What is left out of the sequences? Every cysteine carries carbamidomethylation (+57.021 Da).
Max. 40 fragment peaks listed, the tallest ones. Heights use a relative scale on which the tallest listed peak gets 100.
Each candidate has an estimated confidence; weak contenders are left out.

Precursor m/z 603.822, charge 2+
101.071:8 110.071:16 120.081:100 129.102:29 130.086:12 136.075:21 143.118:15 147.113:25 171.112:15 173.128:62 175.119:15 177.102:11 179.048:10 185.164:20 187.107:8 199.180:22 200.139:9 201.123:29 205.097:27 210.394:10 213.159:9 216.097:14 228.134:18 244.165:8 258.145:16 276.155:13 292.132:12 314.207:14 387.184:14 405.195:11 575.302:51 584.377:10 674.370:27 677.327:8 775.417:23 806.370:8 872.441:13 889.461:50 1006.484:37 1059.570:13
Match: FGINTVGLEEK, 99%
Matched intensity: 72%
Cleavages seen: 9 of 10
Measured neutral mass: 1205.629 Da
Stretches of unproven order: G7-L8
Ion assignments: 120.081 -> F immonium; 129.102 -> y1-H2O; 130.086 -> y1-NH3; 143.118 -> int. GI-CO; 147.113 -> y1; 171.112 -> int. GI; 173.128 -> int. TV-CO; 177.102 -> a2; 200.139 -> int. IN-CO; 201.123 -> int. TV; 205.097 -> b2; 216.097 -> int. NT; 228.134 -> int. IN; 258.145 -> y2-H2O; 276.155 -> y2; 387.184 -> y3-H2O; 405.195 -> y3; 575.302 -> y5; 674.370 -> y6; 775.417 -> y7; 872.441 -> y8-NH3; 889.461 -> y8; 1059.570 -> y10

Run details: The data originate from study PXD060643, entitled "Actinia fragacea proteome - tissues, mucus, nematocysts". The biological source of the sample is Actinia fragacea. Experimental condition: material: nematocysts; extract: SDT buffer protein extract, trypsin digest. The peptides come from proteins digested with trypsin. Data were collected on Q Exactive HF.